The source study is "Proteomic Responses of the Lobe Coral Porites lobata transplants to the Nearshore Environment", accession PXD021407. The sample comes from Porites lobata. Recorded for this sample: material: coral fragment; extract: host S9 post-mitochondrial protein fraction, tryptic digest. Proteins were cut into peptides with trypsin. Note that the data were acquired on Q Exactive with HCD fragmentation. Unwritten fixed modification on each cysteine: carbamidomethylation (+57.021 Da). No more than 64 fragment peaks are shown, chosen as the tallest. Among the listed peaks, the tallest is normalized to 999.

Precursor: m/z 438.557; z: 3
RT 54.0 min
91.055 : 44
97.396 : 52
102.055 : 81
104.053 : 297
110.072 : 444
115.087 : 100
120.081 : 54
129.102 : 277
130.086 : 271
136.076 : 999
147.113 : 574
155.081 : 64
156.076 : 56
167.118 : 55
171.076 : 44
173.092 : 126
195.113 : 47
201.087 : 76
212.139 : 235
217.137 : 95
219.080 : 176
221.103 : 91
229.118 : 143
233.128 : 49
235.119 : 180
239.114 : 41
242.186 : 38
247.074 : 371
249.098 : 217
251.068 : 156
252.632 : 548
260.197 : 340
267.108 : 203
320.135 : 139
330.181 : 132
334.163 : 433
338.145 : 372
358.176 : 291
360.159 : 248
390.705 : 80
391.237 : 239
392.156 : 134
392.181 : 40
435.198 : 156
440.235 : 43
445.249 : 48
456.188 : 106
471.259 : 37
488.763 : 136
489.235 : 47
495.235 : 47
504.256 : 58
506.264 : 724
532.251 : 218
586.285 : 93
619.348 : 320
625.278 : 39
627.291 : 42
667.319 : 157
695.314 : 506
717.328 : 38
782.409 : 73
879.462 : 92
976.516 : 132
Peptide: AEHPPYIDMIK
P(correct): 50%
Other contenders: AEHPPYLDMIK (50%)
Observed mass: 1312.649 Da
Fragment assignments (first sequence): {"immonium E": 102.055, "immonium M": 104.053, "immonium H": 110.072, "y1-H2O": 129.102, "y1-NH3": 130.086, "immonium Y": 136.076, "y1": 147.113, "internal PP-CO": 167.118, "a2": 173.092, "internal PP": 195.113, "b2": 201.087, "internal DM-CO": 219.080, "internal ID": 229.118, "internal HP": 235.119, "internal EH-CO": 239.114, "y2-H2O": 242.186, "internal DM": 247.074, "internal EH-H2O": 249.098, "y2": 260.197, "internal EH": 267.108, "b3-H2O": 320.135, "b3": 338.145, "internal PPY": 358.176, "internal IDM": 360.159, "y3": 391.237, "internal YID": 392.181, "b4": 435.198, "y7(2+)": 440.235, "internal PPYI": 471.259, "y8(2+)": 488.763, "y4-NH3": 489.235, "internal HPPY": 495.235, "a5": 504.256, "y4": 506.264, "b5": 532.251, "internal PPYID": 586.285, "y5": 619.348, "a6": 667.319, "b6": 695.314, "internal PPYIDM": 717.328, "y6": 782.409, "y7": 879.462, "y8": 976.516}